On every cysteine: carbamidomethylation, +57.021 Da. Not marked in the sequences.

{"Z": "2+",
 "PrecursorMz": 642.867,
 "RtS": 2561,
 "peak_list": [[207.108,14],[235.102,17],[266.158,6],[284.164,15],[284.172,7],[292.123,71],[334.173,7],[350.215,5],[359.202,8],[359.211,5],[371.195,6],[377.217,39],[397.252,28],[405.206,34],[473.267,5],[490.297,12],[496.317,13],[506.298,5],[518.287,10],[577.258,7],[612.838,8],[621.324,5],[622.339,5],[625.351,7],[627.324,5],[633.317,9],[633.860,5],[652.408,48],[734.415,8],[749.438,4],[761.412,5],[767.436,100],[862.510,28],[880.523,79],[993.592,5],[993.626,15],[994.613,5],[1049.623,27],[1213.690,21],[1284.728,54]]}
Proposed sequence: AYGLIDGVVIHK
Confidence: confident, 99%
Modified residues: none
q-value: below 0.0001
Measured neutral mass: 1283.719 Da
Residues the ladder does not order: G7-V8, H11-K12
Matched peaks:
- 207.108: a2
- 235.102: b2
- 266.158: y2-H2O
- 284.172: y2
- 292.123: b3
- 334.173: int. YGL
- 350.215: int. VIH
- 377.217: a4
- 397.252: y3
- 405.206: b4
- 490.297: a5
- 496.317: y4
- 518.287: b5
- 633.317: b6
- 633.860: prec-H2O 2+
- 652.408: y6
- 749.438: y7-H2O
- 767.436: y7
- 862.510: y8-H2O
- 880.523: y8
- 993.592: y9
- 1213.690: y11

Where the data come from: Digestion: trypsin.